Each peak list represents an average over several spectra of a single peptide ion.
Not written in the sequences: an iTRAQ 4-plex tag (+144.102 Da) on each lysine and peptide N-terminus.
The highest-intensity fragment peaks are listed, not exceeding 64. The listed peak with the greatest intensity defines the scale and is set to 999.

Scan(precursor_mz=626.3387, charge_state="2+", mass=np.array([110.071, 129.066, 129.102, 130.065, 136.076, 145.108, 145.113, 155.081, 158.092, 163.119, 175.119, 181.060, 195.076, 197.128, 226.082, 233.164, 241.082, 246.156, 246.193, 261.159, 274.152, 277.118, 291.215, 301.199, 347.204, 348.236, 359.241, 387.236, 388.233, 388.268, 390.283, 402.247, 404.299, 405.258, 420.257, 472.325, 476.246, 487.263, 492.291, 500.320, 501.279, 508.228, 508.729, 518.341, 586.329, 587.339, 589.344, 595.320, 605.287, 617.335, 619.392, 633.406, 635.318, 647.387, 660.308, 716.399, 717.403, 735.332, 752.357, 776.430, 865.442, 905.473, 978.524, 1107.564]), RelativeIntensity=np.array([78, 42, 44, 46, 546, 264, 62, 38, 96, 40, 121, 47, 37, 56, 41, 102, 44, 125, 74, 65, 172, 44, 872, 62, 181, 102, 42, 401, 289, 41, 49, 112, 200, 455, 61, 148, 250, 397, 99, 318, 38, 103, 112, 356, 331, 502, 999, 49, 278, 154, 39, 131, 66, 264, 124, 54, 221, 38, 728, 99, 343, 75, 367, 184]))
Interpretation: ELIFEETAR (secure)
Molecular formula: C53[13C]3H90N13[15N]O18
Theoretical neutral mass: 1250.6629 Da
Intensity explained: 38%
Bonds covered: 8 of 8
Order not shown by the fragments: none
Annotated peaks: {"cleaved tag": 145.108, "y1-NH3": 158.092, "y1": 175.119, "y2": 246.156, "b1": 274.152, "y3": 347.204, "a2": 359.241, "b2": 387.236, "a3": 472.325, "y4": 476.246, "b3": 500.320, "y5": 605.287, "precursor-H2O++": 617.335, "a4": 619.392, "b4": 647.387, "y6-NH3": 735.332, "y6": 752.357, "b5": 776.430, "y7": 865.442, "b6": 905.473, "y8": 978.524}

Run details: Species of origin: Plasmodium falciparum. Ions fragmented via HCD.